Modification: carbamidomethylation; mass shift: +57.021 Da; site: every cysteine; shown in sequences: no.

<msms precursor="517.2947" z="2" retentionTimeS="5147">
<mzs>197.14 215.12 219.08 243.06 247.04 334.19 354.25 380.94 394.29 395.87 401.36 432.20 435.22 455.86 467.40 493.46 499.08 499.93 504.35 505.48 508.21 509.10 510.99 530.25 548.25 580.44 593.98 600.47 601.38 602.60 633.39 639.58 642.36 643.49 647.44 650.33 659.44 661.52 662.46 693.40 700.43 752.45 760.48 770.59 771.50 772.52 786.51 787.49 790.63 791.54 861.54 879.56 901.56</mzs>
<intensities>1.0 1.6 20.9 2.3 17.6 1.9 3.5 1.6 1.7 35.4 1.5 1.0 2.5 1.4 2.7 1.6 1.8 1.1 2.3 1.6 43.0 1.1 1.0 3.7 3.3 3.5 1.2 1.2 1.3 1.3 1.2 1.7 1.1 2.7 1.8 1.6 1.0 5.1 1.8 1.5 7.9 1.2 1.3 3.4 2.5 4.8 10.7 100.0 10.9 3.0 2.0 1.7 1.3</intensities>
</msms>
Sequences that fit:
1. FVSGLEFVK[Label:13C(6)15N(2)]	99%
Chemical formula: C44[13C]6H76N8[15N]2O13 | Mass error: +1.3 ppm | From protein: DUF4393 domain-containing protein (NWMN_0274, A0A0H3KFS4) | Residues: 223-231 | Measured neutral mass: 1032.575 Da
Marked peaks: a2 at 219.08, b2 at 247.04, b5 at 504.35, precursor-H2O++ at 508.21, y4 at 530.25, y5 at 643.49, y6 at 700.43, y7-NH3 at 770.59, y7 at 787.49

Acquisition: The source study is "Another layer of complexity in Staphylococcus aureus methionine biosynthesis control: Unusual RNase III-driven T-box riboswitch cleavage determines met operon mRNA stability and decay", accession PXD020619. Sample origin: Staphylococcus aureus subsp. aureus str. Newman. enzyme=trypsin. Precursor fragmentation: CID. Fragment m/z values are accurate only to about 0.5.